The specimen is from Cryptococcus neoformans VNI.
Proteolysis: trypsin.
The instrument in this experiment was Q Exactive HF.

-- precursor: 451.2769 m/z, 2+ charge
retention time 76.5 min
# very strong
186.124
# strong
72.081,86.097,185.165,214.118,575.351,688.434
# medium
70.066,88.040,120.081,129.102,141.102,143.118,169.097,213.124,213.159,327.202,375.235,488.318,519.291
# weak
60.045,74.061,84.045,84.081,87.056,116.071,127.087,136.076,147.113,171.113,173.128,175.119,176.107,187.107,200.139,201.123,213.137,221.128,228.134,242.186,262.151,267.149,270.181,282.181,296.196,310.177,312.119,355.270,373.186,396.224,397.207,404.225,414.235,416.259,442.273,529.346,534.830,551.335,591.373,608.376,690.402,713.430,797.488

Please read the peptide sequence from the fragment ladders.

Precursor neutral mass is 900.539 Da (m/z 451.2769, charge state 2+).

Start at 19.018 (water plus a proton) and follow the y series from the C-terminus:
y1 175.119: +156.101 = R
y2 262.151: +87.032 = S
y3 375.235: +113.084 = L/I
y4 488.318: +113.083 = L/I
y5 575.351: +87.033 = S
y6 688.434: +113.083 = L/I
From the last y ion up to MH+: 213.11 = a gap (could be G + R, or N + V, in either order)

b series, read from the N-terminus, starting from a proton (1.007):
b2 214.118: +213.111 = a gap (could be G + R, or N + V, in either order)
b3 327.202: +113.084 = L/I
b4 414.235: +87.033 = S

The steps fix [gap 213.111]LSLLSR, where a mass stands for residues that they leave open. L is written for L/I.

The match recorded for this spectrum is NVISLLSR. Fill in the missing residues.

NV accounts for the 213.111 gap (calc. 213.111).
Its calculated mass is 900.539 Da, and the precursor gives 900.539.

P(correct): 99%
Identified fragments:
mz,ion
60.045,immonium S
72.081,immonium V
86.097,immonium L/I
87.056,a1
173.128,internal IS-CO
175.119,y1
185.165,internal VI-CO
186.124,a2
201.123,internal IS
213.159,internal VI
214.118,b2
262.151,y2
310.177,b3-NH3
327.202,b3
375.235,y3
396.224,b4-H2O
397.207,b4-NH3
414.235,b4
442.273,prec-H2O^2
488.318,y4
575.351,y5
688.434,y6